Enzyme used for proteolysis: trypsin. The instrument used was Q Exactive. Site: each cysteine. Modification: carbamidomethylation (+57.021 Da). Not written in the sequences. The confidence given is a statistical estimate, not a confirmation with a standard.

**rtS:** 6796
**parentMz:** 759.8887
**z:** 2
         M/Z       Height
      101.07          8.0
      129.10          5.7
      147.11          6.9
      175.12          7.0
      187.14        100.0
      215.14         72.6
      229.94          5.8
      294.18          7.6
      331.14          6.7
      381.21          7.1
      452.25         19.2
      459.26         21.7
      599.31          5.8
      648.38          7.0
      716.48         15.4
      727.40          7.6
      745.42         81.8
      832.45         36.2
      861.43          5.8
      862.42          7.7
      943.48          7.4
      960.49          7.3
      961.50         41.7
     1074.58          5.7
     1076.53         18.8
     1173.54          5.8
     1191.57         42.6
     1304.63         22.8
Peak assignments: 147.11 y1; 452.25 y4; 648.38 y6; 745.42 y7; 832.45 y8; 961.50 y9; 1076.53 y10; 1191.57 y11; 1304.63 y12; 215.14 b2; 129.10 y1-H2O; 727.40 y7-H2O; 943.48 y9-H2O; 1173.54 y11-H2O; 187.14 a2; 294.18 PPV internal; 381.21 SPPV internal
Call: TLIDDESPPVSFAK (secure)
Theoretical neutral mass: 1517.7613 Da
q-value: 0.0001
Neutral mass: 1517.763 Da